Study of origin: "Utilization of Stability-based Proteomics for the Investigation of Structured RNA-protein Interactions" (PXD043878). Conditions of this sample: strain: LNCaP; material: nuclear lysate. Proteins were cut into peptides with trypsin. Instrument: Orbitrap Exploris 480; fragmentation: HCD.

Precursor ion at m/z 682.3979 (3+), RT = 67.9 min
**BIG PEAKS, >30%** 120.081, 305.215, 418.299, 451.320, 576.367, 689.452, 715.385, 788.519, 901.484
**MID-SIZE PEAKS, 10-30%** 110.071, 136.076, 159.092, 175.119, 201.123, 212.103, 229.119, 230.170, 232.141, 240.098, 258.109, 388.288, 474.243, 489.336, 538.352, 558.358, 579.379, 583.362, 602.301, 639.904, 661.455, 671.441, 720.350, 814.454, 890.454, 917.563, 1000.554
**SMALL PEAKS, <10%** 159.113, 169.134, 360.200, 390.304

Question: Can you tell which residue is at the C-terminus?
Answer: It is arginine (R).

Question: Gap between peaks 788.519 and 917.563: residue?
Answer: gap=129.044; residue=glutamate (E); residue mass=129.043

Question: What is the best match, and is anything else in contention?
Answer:
1) [+304.2071]-LASIVEQVSVLQNQGR: 99%

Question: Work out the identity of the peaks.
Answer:
ion	m/z
y1	175.119
internal-SI	201.123
internal-VE	229.119
y2	232.141
internal-EQ-H2O	240.098
internal-EQ	258.109
tag ion	305.215
y3	360.200
a1	390.304
b1	418.299
y4	474.243
b2	489.336
b3-H2O	558.358
b3	576.367
y5	602.301
a4	661.455
b4-H2O	671.441
b4	689.452
y6	715.385
b5	788.519
y7	814.454
y8	901.484
b6	917.563
y9	1000.554

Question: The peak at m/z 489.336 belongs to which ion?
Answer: m/z 489.336: b2, the first 2 residues (LA), charge 1+.

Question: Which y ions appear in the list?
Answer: y1, y2, y3, y4, y5, y6, y7, y8 and y9.

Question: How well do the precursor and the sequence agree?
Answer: Expected m/z 682.3940; deviation +5.7 ppm.